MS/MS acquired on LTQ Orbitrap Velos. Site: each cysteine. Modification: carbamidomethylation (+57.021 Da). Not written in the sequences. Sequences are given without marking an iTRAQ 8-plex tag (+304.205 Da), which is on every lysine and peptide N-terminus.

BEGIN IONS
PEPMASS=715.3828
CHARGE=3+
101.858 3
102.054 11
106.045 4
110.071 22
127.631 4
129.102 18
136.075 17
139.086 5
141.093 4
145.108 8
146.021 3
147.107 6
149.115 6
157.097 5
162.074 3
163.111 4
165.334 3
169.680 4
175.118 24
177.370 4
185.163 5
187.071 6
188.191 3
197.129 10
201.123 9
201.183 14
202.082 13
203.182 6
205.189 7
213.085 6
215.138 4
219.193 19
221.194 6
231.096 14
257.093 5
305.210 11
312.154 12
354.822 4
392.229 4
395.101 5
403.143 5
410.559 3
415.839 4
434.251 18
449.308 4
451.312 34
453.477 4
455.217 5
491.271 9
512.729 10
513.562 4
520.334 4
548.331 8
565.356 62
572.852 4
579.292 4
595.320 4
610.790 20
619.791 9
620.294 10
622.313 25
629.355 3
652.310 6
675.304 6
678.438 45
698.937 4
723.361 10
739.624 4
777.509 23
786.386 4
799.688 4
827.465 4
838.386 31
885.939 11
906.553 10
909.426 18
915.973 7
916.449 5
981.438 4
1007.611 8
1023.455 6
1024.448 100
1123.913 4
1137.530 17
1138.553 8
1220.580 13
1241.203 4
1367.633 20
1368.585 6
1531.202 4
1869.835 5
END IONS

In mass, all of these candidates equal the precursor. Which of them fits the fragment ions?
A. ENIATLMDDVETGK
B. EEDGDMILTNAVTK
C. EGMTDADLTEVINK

EGMTDADLTEVINK, listed as C. The matched b and y ions number 2 for A, 3 for B and 15 for C.

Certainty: firm
Annotation: y_1 +K (451.312) | y_2 +N (565.356) | y_3 +I (678.438) | y_4 +V (777.509) | y_5 +E (906.553) | y_6 +T (1007.611) | b_1 +E (434.251) | b_2 +G (491.271) | b_3 +M (622.313) | b_4 +T (723.361) | b_5 +D (838.386) | b_6 +A (909.426) | b_7 +D (1024.448) | b_8 +L (1137.530) | b_10 +TE (1367.633) | y_2-NH3 (548.331) | b_9-H2O (1220.580) | int(DA) (187.071) | int(LT-H2O) (197.129) | int(TE-H2O) (213.085) | int(LT) (215.138) | int(TE) (231.096) | int(TDAD) (403.143) | imm E (102.054) | tag ion (305.210) | b_8 13C (1138.553)